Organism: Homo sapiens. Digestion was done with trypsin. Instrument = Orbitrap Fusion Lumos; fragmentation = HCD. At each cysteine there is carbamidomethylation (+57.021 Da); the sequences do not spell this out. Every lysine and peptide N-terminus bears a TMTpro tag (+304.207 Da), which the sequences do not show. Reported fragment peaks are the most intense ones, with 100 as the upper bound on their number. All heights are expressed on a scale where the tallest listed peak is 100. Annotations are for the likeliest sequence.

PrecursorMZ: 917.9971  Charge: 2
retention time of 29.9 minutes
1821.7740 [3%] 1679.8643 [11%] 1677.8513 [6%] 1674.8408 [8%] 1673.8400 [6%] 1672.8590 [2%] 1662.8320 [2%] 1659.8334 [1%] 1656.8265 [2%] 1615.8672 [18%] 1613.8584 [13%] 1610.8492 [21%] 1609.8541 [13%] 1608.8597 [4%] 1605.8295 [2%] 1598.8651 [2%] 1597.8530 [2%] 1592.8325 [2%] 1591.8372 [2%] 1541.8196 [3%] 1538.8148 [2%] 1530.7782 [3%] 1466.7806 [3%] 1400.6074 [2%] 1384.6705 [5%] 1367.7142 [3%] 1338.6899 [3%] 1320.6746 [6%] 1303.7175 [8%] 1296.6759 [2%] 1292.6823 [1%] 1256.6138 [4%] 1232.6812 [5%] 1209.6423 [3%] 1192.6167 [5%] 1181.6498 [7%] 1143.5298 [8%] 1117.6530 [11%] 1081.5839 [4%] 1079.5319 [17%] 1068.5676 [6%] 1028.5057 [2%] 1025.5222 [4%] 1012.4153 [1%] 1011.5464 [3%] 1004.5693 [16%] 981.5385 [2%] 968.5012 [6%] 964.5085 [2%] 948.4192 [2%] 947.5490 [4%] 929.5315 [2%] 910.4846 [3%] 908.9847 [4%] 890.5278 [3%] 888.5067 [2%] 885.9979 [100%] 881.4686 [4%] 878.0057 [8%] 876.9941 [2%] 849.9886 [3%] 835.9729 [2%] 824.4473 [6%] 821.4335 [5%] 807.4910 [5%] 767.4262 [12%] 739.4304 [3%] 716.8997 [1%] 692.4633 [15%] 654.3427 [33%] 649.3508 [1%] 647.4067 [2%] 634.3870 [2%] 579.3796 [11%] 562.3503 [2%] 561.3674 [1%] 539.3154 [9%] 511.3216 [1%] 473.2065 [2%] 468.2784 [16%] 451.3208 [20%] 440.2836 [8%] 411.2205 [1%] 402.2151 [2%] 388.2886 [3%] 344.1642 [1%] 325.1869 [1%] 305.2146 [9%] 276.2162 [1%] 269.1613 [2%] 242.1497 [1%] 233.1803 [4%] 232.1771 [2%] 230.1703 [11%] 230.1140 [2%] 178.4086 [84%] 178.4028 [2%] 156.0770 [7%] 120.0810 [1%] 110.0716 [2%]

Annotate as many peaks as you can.
ion	m/z
cleaved tag	305.2146
a1	440.2836
y1	451.3208
b1	468.2784
a2	511.3216
b2	539.3154
y2-H2O	561.3674
y2-NH3	562.3503
y2	579.3796
b3	654.3427
y3	692.4633
a4	739.4304
b4	767.4262
y4	807.4910
b5	824.4473
b6	881.4686
p-CH4SO++	885.9979
y5-CH4SO	890.5278
p-H2O++	908.9847
y6-CH4SO	947.5490
b7-CH4SO	964.5085
y7-CH4SO	1004.5693
y6	1011.5464
b7	1028.5057
y7	1068.5676
b8-CH4SO	1079.5319
y8-CH4SO	1117.6530
b8	1143.5298
y8	1181.6498
b9-CH4SO	1192.6167
y9-CH4SO	1232.6812
b9	1256.6138
y9	1296.6759
y10-CH4SO	1303.7175
b10-CH4SO	1320.6746
y10	1367.7142
b10	1384.6705

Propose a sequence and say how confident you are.
YADIGGM[+15.9949]DIQK
Certainty: 0.99